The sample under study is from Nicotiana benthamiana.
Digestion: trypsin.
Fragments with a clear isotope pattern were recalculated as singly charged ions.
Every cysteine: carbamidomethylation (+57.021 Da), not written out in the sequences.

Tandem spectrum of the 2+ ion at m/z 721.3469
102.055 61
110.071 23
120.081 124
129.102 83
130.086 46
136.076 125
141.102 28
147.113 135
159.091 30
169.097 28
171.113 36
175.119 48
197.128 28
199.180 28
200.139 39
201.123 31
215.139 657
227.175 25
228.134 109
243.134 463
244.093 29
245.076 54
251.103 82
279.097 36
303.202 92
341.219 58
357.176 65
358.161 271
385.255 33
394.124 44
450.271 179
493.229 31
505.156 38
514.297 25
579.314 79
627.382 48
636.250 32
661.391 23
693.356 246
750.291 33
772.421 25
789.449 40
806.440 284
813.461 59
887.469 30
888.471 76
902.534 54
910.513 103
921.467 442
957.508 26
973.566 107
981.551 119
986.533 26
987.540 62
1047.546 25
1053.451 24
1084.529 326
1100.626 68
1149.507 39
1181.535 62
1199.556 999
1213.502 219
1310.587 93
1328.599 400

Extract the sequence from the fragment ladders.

Given a precursor m/z of 721.3469 and a charge of 2+, the neutral mass equals 1440.679 Da.

y ions, from the C-terminus, starting at water plus a proton (19.018):
y1 147.113: +128.095 = K
y? 303.202: +156.089 = a gap consistent with R, or G + V
y? 450.271: +147.069 = F
y? 579.314: +129.043 = E
y? 693.356: +114.042 = N
y? 806.440: +113.084 = L/I
y? 921.467: +115.027 = D
y? 1084.529: +163.062 = Y
y? 1199.556: +115.027 = D
y? 1328.599: +129.043 = E
Last y -> MH+ (whole peptide): 113.09 = L/I

b series | from N-terminus | start H+ (1.007):
b2 243.134: +242.127 = a gap consistent with E + L/I, or K + N
b3 358.161: +115.027 = D
b5 636.250: +278.089 = a gap consistent with D + Y, or F + M, or M + M(+15.99)

Together the steps give LEDYDLNEF[gap 156.089]K, with each open stretch written as its mass. L = Leu or Ile.

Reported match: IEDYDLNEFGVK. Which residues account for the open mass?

GV weighs 156.090, for the gap of 156.089.
Peptide mass: 1440.677 Da (calculated).

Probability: 99%
Ion assignments: 147.113: y1, 303.202: y3, 450.271: y4, 579.314: y5, 693.356: y6, 806.440: y7, 921.467: y8, 1084.529: y9, 1199.556: y10, 1328.599: y11, 243.134: b2, 358.161: b3, 636.250: b5, 129.102: y1-18, 130.086: y1-17, 1181.535: y10-18, 1310.587: y11-18, 215.139: a2, 200.139: LN-28 internal, 228.134: LN internal, 244.093: NE internal, 245.076: ED internal, 251.103: DY-28 internal, 279.097: DY internal, 357.176: LNE internal, 394.124: DYD internal, 102.055: immonium E, 120.081: immonium F, 136.076: immonium Y